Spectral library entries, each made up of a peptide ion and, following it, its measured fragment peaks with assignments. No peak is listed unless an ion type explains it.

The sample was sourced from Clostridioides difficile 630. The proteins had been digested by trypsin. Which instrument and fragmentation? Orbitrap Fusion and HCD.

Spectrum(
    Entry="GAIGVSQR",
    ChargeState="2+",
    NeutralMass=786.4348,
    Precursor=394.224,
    mz=np.array([158.092, 171.113, 175.119, 216.098, 286.152, 303.177, 373.185, 390.209, 489.280, 529.276, 546.300, 659.384]),
    abundance=np.array([13, 6, 37, 8, 6, 6, 11, 21, 14, 4, 100, 8]),
    ion=["y(1)-NH3", "internal IG", "y(1)", "internal SQ", "y(2)-NH3", "y(2)", "y(3)-NH3", "y(3)", "y(4)", "y(5)-NH3", "y(5)", "y(6)"]
)
Certainty: 99%

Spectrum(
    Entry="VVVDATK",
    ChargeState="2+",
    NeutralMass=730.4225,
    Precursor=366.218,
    mz=np.array([145.097, 147.113, 171.149, 173.092, 187.072, 187.108, 199.144, 215.103, 230.150, 248.160, 258.145, 270.109, 286.140, 288.118, 301.187, 314.171, 319.197, 387.189, 416.214, 417.202, 434.224, 515.280, 533.293, 632.362]),
    abundance=np.array([4, 31, 100, 7, 6, 7, 21, 31, 16, 46, 5, 6, 21, 8, 9, 12, 39, 5, 5, 3, 34, 6, 37, 12]),
    ion=["internal AT-CO", "y(1)", "a(2)", "internal AT", "internal DA", "internal VD-CO", "b(2)", "internal VD", "y(2)-H2O", "y(2)", "y(5)-H2O^2+", "internal DAT-H2O", "internal VDA", "internal DAT", "y(3)-H2O", "internal VVD", "y(3)", "internal VDAT", "y(4)-H2O", "y(4)-NH3", "y(4)", "y(5)-H2O", "y(5)", "y(6)"]
)
Certainty: 99%